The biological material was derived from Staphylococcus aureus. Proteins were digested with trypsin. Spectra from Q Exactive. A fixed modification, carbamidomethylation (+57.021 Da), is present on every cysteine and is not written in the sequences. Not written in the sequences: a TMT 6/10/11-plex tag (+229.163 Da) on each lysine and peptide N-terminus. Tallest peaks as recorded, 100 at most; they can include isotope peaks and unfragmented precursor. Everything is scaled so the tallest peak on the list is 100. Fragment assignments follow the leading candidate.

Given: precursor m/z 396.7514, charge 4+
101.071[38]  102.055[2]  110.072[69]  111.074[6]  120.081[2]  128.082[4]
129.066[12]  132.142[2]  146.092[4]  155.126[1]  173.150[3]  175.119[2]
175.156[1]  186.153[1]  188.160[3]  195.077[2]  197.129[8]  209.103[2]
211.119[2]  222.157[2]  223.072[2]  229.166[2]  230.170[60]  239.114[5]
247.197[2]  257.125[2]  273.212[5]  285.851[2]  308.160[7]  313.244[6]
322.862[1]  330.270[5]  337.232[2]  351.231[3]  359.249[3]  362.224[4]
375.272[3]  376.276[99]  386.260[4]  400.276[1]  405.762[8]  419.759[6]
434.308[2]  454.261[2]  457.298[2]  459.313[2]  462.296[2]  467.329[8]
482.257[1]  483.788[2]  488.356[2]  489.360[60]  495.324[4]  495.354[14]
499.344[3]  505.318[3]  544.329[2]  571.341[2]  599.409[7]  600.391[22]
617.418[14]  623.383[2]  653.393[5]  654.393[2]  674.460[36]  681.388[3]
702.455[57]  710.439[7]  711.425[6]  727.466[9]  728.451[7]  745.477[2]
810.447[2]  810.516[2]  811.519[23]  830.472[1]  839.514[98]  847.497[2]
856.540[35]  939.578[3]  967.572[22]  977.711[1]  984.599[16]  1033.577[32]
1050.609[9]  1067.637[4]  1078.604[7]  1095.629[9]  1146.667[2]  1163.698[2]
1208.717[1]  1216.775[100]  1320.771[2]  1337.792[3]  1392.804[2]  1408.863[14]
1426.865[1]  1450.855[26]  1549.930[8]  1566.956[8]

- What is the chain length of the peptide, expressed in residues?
  7 residues in total.

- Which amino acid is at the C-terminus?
  Lysine (K)

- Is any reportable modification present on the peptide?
  No, none to report.

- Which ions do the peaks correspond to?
  376.276: y(1)+ | 489.360: y(2)+ | 617.418: y(3)+ | 745.477: y(4)+ | 702.455: b(2)+ | 839.514: b(3)+ | 967.572: b(4)+ | 1095.629: b(5)+ | 1208.717: b(6)+ | 359.249: y(1)-NH3+ | 599.409: y(3)-H2O+ | 600.391: y(3)-NH3+ | 727.466: y(4)-H2O+ | 728.451: y(4)-NH3+ | 1078.604: b(5)-NH3+ | 674.460: a(2)+ | 811.519: a(3)+ | 939.578: a(4)+ | 1067.637: a(5)+ | 257.125: internal QQ | 467.329: internal KH-CO | 495.324: internal KH | 623.383: internal KHQ | 101.071: Q immonium | 110.072: H immonium | 230.170: tag ion | 111.074: H immonium isotope

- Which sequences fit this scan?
  DKHQQLK [0.99]

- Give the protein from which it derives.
  GTPases (Dynamin-related) (SAMEA70245418_01047, A0A7I8NK77), residues 1161 to 1167; it is shared, with other genes numbering 25.

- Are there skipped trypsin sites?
  1 found, after K2.

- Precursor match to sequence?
  m/z (calc) = 396.7514; error = +0.1 ppm.